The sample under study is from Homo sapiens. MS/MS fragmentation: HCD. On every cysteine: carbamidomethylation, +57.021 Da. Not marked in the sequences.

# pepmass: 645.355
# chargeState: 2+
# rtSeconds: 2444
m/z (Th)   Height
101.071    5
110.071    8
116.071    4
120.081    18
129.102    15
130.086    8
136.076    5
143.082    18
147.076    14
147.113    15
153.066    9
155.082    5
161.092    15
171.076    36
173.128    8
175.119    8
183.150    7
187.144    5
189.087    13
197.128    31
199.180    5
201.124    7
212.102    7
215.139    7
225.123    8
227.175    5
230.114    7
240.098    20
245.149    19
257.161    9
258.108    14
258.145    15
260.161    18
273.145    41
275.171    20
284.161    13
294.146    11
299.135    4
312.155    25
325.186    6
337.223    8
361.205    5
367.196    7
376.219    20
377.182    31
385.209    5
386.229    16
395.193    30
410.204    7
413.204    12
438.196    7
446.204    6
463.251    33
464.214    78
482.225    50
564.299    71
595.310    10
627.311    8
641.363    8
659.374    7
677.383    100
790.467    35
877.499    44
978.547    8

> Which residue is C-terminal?
Lysine (K).

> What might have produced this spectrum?
(-17.03)-QISTSIITSTQK - 0.99

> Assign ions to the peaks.
y1 147.113, y2 275.171, y3 376.219, y4 463.251, y5 564.299, y6 677.383, y7 790.467, y8 877.499, y9 978.547, b2 225.123, b3 312.155, b4 413.204, y1-H2O 129.102, y1-NH3 130.086, y2-H2O 257.161, y2-NH3 258.145, y6-H2O 659.374, b3-H2O 294.146, b4-H2O 395.193, b5-H2O 482.225, b6-H2O 595.310, a2 197.128, a3 284.161, a4 385.209, internal ST-CO 161.092, internal ST-H2O 171.076, internal IS-CO 173.128, internal IT-CO 187.144, internal ST 189.087, internal II-CO 199.180, internal IS 201.124, internal TQ-H2O 212.102, internal IT 215.139, internal II 227.175, internal TQ 230.114, imm Q 101.071

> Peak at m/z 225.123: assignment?
The signal at m/z 225.123 corresponds to b2, namely the first 2 residues (QI), charge 1+.

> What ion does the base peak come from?
mz=677.383; ion=y6; description=the last 6 residues (ITSTQK), charge 1+